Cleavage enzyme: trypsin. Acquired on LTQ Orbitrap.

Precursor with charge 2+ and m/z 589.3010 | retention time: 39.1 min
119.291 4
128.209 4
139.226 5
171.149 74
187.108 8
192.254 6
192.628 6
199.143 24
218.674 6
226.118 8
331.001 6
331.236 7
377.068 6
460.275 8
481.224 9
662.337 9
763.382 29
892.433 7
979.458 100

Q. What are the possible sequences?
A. VVSETSDELAK
Conf.: confident

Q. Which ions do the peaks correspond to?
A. {"171.149": "a2", "187.108": "internal VS", "199.143": "b2", "331.236": "y3", "460.275": "y4", "481.224": "y9-H2O^2", "662.337": "y6", "763.382": "y7", "892.433": "y8", "979.458": "y9"}

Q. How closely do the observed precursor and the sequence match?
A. Theoretical m/z 589.3010; mass error 0.0 ppm.

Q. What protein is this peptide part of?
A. Chlorophyll a-b binding protein, chloroplastic (C24_LOCUS17515, A0A5S9XRN5), residues 51 to 61.

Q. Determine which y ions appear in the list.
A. y3, y4, y6, y7, y8 and y9.